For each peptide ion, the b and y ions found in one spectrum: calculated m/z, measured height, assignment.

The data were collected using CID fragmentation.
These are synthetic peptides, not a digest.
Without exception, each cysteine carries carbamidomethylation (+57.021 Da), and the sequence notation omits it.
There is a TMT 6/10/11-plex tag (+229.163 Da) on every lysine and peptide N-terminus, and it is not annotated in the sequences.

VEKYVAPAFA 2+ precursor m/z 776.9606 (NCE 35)
(237.123,2.0)(y2) (329.239,3.0)(b1) (405.213,11.0)(y4) (458.281,4.0)(b2) (476.250,12.0)(y5) (539.339,50.0)(b5++)
(575.319,100.0)(y6) (623.384,13.0)(b7++) (658.903,72.0)(b8++) (732.437,57.0)(b9++) (815.539,3.0)(b3) (978.602,6.0)(b4)
(1077.671,18.0)(b5) (1095.640,3.0)(y8) (1148.708,38.0)(b6) (1224.683,3.0)(y9) (1316.798,1.0)(b8)

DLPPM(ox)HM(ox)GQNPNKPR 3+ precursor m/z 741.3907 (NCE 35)
(345.197,100.0)(b1) (458.281,100.0)(b2) (634.802,100.0)(b9++) (691.823,100.0)(b10++) (939.487,100.0)(y14++)

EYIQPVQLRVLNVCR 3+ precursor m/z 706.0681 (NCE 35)
(331.176,9.7)(y5++) (335.150,3.2)(y2) (359.213,22.6)(b1) (380.710,3.2)(y6++) (434.218,6.5)(y3) (458.761,6.5)(y7++)
(515.303,8.1)(y8++) (522.276,38.7)(b2) (548.261,16.1)(y4) (579.332,8.1)(y9++) (628.866,6.5)(y10++) (635.360,41.9)(b3)
(661.345,30.6)(y5) (677.393,54.8)(y11++) (678.896,43.6)(b9++) (728.430,17.7)(b10++) (741.422,24.2)(y12++) (760.413,29.0)(y6)
(763.419,88.7)(b4) (784.972,32.3)(b11++) (797.964,35.5)(y13++) (841.993,100.0)(b12++) (860.472,24.2)(b5) (879.496,98.4)(y14++)
(891.527,46.8)(b13++) (916.515,6.5)(y7) (959.540,16.1)(b6) (971.543,64.5)(b14++) (1029.599,1.6)(y8) (1087.599,6.5)(b7)
(1157.657,1.6)(y9) (1200.683,3.2)(b8) (1256.726,3.2)(y10)

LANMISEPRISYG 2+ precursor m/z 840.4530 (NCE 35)
(343.254,7.0)(b1) (414.291,5.0)(b2) (528.334,9.0)(b3) (595.320,3.0)(y5) (621.347,7.0)(b9++) (633.811,2.0)(y11++)
(659.375,14.0)(b4) (677.889,3.0)(b10++) (692.373,100.0)(y6) (721.405,6.0)(b11++) (772.459,20.0)(b5) (802.937,19.0)(b12++)
(821.415,3.0)(y7) (859.491,9.0)(b6) (908.447,11.0)(y8) (988.534,60.0)(b7) (1021.531,9.0)(y9) (1085.586,2.0)(b8)
(1152.572,4.0)(y10) (1266.615,9.0)(y11) (1337.652,16.0)(y12)

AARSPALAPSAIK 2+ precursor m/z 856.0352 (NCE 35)
(301.207,6.0)(b1) (372.244,6.0)(b2) (376.276,53.0)(y1) (448.779,1.0)(b7++) (484.298,2.0)(b8++) (489.360,20.0)(y2)
(500.324,1.0)(y8++) (528.346,19.0)(b3) (532.824,2.0)(b9++) (560.397,14.0)(y3) (576.340,7.0)(b10++) (611.859,19.0)(b11++)
(615.378,9.0)(b4) (647.429,7.0)(y4) (668.401,12.0)(b12++) (670.417,3.0)(y11++) (705.935,11.0)(y12++) (744.482,100.0)(y5)
(783.467,10.0)(b6) (815.519,35.0)(y6) (896.552,23.0)(b7) (928.603,12.0)(y7) (967.589,59.0)(b8) (999.640,4.0)(y8)
(1064.641,3.0)(b9) (1096.693,42.0)(y9) (1151.673,8.0)(b10) (1183.725,27.0)(y10) (1222.711,18.0)(b11) (1335.795,37.0)(b12)
(1339.826,2.0)(y11) (1410.863,4.0)(y12)

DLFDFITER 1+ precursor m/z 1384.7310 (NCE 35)
(458.281,1.0)(b2) (518.293,1.0)(y4) (605.350,3.0)(b3) (665.362,60.0)(y5) (720.377,22.0)(b4) (780.389,3.0)(y6)
(867.445,16.0)(b5) (927.457,2.0)(y7) (980.529,16.0)(b6) (1040.541,100.0)(y8) (1081.577,6.0)(b7) (1210.619,30.0)(b8)

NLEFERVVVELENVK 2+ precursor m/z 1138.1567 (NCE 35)
(344.213,9.0)(b1) (376.276,46.0)(y1) (457.297,11.0)(b2) (475.344,23.0)(y2) (530.316,12.0)(y7++) (559.314,3.0)(b7++)
(579.850,2.0)(y8++) (586.340,31.0)(b3) (589.387,54.0)(y3) (608.848,1.0)(b8++) (658.382,3.0)(b9++) (707.435,37.0)(y10++)
(718.430,22.0)(y4) (722.904,12.0)(b10++) (733.408,14.0)(b4) (771.956,5.0)(y11++) (779.446,10.0)(b11++) (831.514,70.0)(y5)
(843.967,18.0)(b12++) (845.490,77.0)(y12++) (862.451,39.0)(b5) (900.988,74.0)(b13++) (910.012,8.0)(y13++) (950.523,25.0)(b14++)
(960.556,37.0)(y6) (966.554,16.0)(y14++) (1018.552,20.0)(b6) (1059.625,100.0)(y7) (1117.620,31.0)(b7) (1158.693,16.0)(y8)
(1216.689,25.0)(b8) (1257.762,18.0)(y9) (1315.757,29.0)(b9) (1413.863,28.0)(y10) (1444.800,54.0)(b10) (1542.905,5.0)(y11)
(1557.884,17.0)(b11) (1686.926,37.0)(b12) (1689.974,12.0)(y12) (1800.969,19.0)(b13) (1819.016,1.0)(y13) (1900.038,23.0)(b14)
(1932.100,3.0)(y14)